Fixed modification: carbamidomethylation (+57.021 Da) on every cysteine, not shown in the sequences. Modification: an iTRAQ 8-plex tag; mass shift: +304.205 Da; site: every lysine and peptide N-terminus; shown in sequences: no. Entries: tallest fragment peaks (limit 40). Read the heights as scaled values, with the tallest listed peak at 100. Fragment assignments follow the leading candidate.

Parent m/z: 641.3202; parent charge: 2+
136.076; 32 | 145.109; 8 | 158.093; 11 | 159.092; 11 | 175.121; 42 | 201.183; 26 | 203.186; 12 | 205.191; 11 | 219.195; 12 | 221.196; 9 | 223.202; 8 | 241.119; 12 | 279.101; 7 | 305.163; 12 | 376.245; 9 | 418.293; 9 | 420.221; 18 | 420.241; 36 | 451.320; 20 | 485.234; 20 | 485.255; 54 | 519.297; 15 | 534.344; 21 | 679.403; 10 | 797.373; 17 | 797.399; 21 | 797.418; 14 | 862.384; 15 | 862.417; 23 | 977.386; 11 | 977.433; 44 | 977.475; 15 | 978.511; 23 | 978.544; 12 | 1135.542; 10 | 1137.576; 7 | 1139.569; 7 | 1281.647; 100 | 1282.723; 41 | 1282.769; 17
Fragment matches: 1281.647 [parent], 485.255 [y3], 175.121 [y1], 420.241 [b1], 136.076 [Imm-Y], 862.417 [y6], 797.399 [b4], 305.163 [y2-NH3], 158.093 [y1-NH3]
Best candidate: DVYDYFR (strong)
Calculated monoisotopic mass: 1280.6344 Da; Explained intensity: 41%; Backbone bonds with an ion: 3 of 6; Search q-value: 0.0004; Measured neutral mass: 1280.626 Da

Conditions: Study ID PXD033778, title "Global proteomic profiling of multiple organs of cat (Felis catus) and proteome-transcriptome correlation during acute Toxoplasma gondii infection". Sample species: Felis catus. The sample: time: 7 days post-infection. The digest was prepared with trypsin. Mass spectrometer: TripleTOF 5600.